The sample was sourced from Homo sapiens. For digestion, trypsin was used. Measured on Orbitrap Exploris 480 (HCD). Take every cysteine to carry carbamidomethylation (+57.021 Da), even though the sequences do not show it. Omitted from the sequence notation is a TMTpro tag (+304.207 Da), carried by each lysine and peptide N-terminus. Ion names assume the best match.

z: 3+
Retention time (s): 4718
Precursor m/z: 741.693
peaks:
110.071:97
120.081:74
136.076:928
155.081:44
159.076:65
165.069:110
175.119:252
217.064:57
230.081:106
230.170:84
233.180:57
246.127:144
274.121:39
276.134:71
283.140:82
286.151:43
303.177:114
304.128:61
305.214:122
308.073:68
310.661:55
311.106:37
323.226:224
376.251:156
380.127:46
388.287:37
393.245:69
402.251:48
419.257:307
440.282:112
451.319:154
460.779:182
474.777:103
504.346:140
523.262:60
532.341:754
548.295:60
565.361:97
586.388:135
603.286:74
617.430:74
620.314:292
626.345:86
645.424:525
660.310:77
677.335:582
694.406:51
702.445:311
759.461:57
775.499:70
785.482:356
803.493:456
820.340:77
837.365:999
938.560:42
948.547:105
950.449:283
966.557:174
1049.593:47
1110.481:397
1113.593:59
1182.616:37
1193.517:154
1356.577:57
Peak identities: 175.119 (y1 +R); 303.177 (y2 +Q); 523.262 (y4 +GY); 620.314 (y5 +P); 310.661 (y5^2); 677.335 (y6 +G); 837.365 (y7 +C); 950.449 (y8 +I); 1110.481 (y9 +C); 419.257 (b1 +N); 532.341 (b2 +L); 645.424 (b3 +I); 702.445 (b4 +G); 803.493 (b5 +T); 966.557 (b6 +Y); 1113.593 (b7 +M(ox)); 286.151 (y2-NH3); 603.286 (y5-NH3); 660.310 (y6-NH3); 820.340 (y7-NH3); 1193.517 (y10-CH4SO); 1356.577 (y11-CH4SO); 785.482 (b5-H2O); 948.547 (b6-H2O); 1049.593 (b7-CH4SO); 504.346 (a2); 617.430 (a3); 775.499 (a5); 938.560 (a6); 155.081 (GP internal); 159.076 (GT internal); 246.127 (CI-CO internal); 274.121 (CI internal); 308.073 (M(ox)C internal); 311.106 (YM(ox) internal); 136.076 (imm. Y); 305.214 (tag ion)
What it could be:
1. NLIGTYM(ox)CICGPGYQR (prob. 99%)
Modified residues: oxidation on M7
Elemental formula: C89[13C]7H152N24[15N]2O28S3
Theoretical neutral mass: 2222.0607 Da
Explained intensity: 77%
Backbone bonds with an ion: 14 of 15
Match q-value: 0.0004
From protein: Fibrillin-1 (FBN1, P35555)
Protein positions: 2267-2282
Precursor neutral mass: 2222.057 Da
Order not fixed by the main ion series: G13-Y14